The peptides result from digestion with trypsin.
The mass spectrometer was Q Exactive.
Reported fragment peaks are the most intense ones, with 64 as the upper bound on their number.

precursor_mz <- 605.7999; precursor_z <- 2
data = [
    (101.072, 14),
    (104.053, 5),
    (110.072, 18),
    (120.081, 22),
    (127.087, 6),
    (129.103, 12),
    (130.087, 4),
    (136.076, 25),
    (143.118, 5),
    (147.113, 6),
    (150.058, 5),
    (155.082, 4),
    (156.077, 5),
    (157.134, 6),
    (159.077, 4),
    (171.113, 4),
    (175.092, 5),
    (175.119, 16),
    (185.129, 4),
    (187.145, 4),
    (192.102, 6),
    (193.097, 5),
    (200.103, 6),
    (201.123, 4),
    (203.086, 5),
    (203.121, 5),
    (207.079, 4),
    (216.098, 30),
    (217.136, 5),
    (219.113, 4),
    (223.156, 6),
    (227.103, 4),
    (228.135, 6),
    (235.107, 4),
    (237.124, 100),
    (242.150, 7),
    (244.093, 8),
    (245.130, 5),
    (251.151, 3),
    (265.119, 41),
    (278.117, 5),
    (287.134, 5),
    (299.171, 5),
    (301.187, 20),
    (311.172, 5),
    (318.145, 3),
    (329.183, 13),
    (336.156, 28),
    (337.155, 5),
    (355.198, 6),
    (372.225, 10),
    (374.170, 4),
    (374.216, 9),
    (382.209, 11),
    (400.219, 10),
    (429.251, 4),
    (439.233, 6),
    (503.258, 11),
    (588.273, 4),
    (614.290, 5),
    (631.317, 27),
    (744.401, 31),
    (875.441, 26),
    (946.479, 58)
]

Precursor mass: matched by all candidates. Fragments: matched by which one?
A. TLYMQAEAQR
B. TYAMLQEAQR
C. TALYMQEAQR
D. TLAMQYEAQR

B
Matches (b and y ions) = 3 for A, 9 for B, 4 for C and 3 for D.

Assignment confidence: 99%
Peak assignments:
101.072  immonium Q
104.053  immonium M
136.076  immonium Y
175.092  int(AM-CO)
175.119  y1
200.103  int(AQ)
203.086  int(AM)
235.107  int(YA)
237.124  a2
242.150  int(LQ)
265.119  b2
318.145  b3-H2O
336.156  b3
374.216  y3
503.258  y4
614.290  y5-NH3
631.317  y5
744.401  y6
875.441  y7
946.479  y8